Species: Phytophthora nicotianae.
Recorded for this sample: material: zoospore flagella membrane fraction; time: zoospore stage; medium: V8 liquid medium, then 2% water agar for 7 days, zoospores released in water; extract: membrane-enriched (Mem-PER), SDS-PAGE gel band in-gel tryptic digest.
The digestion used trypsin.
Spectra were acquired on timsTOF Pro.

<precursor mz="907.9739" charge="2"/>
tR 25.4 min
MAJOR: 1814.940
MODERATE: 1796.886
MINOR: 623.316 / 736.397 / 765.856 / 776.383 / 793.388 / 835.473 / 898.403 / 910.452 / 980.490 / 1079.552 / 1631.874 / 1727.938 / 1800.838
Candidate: SPPNNLLVNSQYNNIK
ID confidence: strong
Calculated mass: 1813.9323 Da | Precursor error: +0.5 ppm | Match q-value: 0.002 | Measured neutral mass: 1813.933 Da
Annotation:
mz,ion
623.316,b6
736.397,b7
835.473,b8
980.490,y8
1079.552,y9
1727.938,y15
1814.940,prec